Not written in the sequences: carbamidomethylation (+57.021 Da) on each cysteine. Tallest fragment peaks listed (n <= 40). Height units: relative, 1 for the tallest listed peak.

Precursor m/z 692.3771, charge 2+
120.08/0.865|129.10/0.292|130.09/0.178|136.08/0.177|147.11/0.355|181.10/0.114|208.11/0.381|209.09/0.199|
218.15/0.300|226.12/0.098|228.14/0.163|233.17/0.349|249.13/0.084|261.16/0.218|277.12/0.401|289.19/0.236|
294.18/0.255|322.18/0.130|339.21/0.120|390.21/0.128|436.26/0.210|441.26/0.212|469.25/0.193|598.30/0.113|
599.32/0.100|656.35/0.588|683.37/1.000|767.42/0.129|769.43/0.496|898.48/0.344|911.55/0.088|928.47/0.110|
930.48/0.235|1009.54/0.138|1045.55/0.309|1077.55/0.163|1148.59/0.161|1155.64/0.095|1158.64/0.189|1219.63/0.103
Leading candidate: QPIFEIGYFAAK
Probability correct: 99%
Modifications: none | Elemental formula: C68H98N14O17 | Calculated monoisotopic mass: 1382.7234 Da | Precursor error: +11.7 ppm | Intensity explained: 88% | Backbone bonds with an ion: 10 of 11 | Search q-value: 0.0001 | Residues the ladder does not order: Q1-P2
Explained peaks:
120.08/0.865 [F immonium]|129.10/0.292 [y1-H2O]|130.09/0.178 [y1-NH3]|136.08/0.177 [Y immonium]|147.11/0.355 [y1]|181.10/0.114 [unknown]|208.11/0.381 [b2-H2O]|209.09/0.199 [b2-NH3]|
218.15/0.300 [y2]|226.12/0.098 [b2]|228.14/0.163 [unknown]|233.17/0.349 [IF-CO internal]|249.13/0.084 [FE-CO internal]|261.16/0.218 [IF internal]|277.12/0.401 [FE internal]|289.19/0.236 [y3]|
294.18/0.255 [unknown]|322.18/0.130 [b3-NH3]|339.21/0.120 [b3]|390.21/0.128 [IFE internal]|436.26/0.210 [y4]|441.26/0.212 [unknown]|469.25/0.193 [b4-NH3]|598.30/0.113 [b5-NH3]|
599.32/0.100 [y5]|656.35/0.588 [y6]|683.37/1.000 [parent-H2O++]|767.42/0.129 [b7-H2O]|769.43/0.496 [y7]|898.48/0.344 [y8]|911.55/0.088 [unknown]|928.47/0.110 [unknown]|
930.48/0.235 [b8-H2O]|1009.54/0.138 [unknown]|1045.55/0.309 [y9]|1077.55/0.163 [b9-H2O]|1148.59/0.161 [b10-H2O]|1155.64/0.095 [unknown]|1158.64/0.189 [y10]|1219.63/0.103 [b11-H2O]

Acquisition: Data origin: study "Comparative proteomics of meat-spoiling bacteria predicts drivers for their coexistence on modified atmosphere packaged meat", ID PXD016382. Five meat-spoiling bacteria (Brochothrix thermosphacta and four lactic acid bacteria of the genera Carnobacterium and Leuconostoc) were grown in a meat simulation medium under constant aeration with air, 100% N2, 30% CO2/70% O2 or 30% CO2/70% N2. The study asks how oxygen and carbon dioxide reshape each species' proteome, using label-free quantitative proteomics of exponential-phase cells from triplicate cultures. Recorded for this sample: material: bacterial cells; medium: meat simulation medium; time: exponential growth phase. Protein digestion was performed with trypsin. Instrument used: Q Exactive HF-X. Fragmentation used: HCD.